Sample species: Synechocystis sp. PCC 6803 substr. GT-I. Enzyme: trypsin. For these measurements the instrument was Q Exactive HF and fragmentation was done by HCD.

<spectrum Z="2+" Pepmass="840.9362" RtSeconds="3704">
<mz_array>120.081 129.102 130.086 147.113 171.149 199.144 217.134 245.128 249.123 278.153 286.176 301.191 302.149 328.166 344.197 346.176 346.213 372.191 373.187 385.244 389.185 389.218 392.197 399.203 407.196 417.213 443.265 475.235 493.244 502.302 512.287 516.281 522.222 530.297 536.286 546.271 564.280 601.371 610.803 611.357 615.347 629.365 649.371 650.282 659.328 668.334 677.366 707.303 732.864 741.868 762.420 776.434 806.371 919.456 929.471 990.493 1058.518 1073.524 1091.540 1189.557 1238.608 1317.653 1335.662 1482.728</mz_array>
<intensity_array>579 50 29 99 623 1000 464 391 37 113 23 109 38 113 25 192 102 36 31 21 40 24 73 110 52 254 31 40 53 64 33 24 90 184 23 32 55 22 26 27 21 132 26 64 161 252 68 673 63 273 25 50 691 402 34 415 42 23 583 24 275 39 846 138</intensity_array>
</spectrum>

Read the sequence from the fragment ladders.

The neutral mass of the precursor (m/z 840.9362, 2+) is 1679.858 Da.

y ladder, starting at 19.018 for water plus a proton, read from the C-terminus:
y1 147.113: +128.095 = K
y2 278.153: +131.040 = M
y3 407.196: +129.043 = E
y4 522.222: +115.026 = D
y5 650.282: +128.060 = Q
y6 707.303: +57.021 = G
y7 806.371: +99.068 = V
y8 919.456: +113.085 = L/I
y9 990.493: +71.037 = A
y10 1091.540: +101.047 = T
y11 1238.608: +147.068 = F
y12 1335.662: +97.054 = P
y13 1482.728: +147.066 = F
What is left from the last y ion to MH+: 198.14 = tentatively V + V

The b-ion series, read from the N-terminus, with a start of 1.007 (one proton):
b2 199.144: +198.137 = tentatively V + V
b3 346.213: +147.069 = F
b4 443.265: +97.052 = P
b ion 762.420: +319.155 = maybe R + Y; order not shown

These steps get as far as [gap 198.137]FPFTALVGQDEMK, leaving the gaps open. L stands for leucine or isoleucine, which have the same mass.

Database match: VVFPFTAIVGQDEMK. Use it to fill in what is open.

198.137 = VV (calculated 198.137)
Calculated mass 1679.859 Da; observed 1679.858 Da.

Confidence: secure
Fragment matches:
199.144: b2
1335.662: y12
806.371: y7
707.303: y6
171.149: a2
1091.540: y10
120.081: F immonium
217.134: int(FP-CO)
990.493: y9
919.456: y8
245.128: int(FP)
1238.608: y11
741.868: y13²⁺
417.213: int(PFTA)
668.334: y12²⁺
346.176: int(PFT)
530.297: int(PFTAI)
659.328: y12-H2O²⁺
1482.728: y13
629.365: int(PFTAIV)
328.166: int(PFT-H2O)
278.153: y2
346.213: b3
147.113: y1
522.222: y4
392.197: int(FPF)
650.282: y5
732.864: y13-H2O²⁺
493.244: int(FPFT)
407.196: y3
129.102: y1-H2O
389.185: y3-H2O
1317.653: y12-H2O
249.123: int(FT)
546.271: y10²⁺
443.265: b4
130.086: y1-NH3
610.803: y11-H2O²⁺
344.197: int(VFP)
762.420: b7
1073.524: y10-H2O
286.176: int(TAI)
385.244: int(TAIV)